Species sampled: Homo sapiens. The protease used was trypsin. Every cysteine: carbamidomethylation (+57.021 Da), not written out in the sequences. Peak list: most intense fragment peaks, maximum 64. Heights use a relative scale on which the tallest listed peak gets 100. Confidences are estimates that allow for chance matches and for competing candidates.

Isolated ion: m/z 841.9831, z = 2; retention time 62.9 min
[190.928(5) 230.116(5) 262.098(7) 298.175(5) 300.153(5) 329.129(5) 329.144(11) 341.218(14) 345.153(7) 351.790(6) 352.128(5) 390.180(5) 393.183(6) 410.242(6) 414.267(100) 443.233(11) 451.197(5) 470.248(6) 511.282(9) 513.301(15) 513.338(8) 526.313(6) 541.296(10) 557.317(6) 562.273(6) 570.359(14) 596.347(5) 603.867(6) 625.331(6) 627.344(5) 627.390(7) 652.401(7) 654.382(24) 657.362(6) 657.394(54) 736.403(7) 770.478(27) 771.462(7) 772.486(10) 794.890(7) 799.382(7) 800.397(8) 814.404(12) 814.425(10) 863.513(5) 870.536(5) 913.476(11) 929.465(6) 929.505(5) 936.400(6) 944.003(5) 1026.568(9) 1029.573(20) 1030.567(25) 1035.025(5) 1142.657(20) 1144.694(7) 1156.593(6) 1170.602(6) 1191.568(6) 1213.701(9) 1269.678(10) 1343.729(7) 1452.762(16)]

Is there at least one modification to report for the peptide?
No.

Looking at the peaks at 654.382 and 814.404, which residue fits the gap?
The observed gap, 160.022, agrees with the residue mass of cysteine (C) with carbamidomethylation, 160.031.

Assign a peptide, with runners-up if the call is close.
VLQEALCVISGVPGLK
Estimated confidence: 99%

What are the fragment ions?
329.144 (int QEA), 341.218 (b3), 414.267 (y4), 513.301 (a5), 513.338 (y5), 541.296 (b5), 570.359 (y6), 654.382 (b6), 657.394 (y7), 770.478 (y8), 814.404 (b7), 913.476 (b8), 1026.568 (b9), 1029.573 (y10), 1142.657 (y11), 1170.602 (b11), 1213.701 (y12), 1269.678 (b12), 1452.762 (y14-H2O)

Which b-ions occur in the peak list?
b3, b5, b6, b7, b8, b9, b11 and b12.

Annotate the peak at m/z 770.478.
At m/z 770.478 the ion is y8, which denotes the last 8 residues (ISGVPGLK), charge 1+.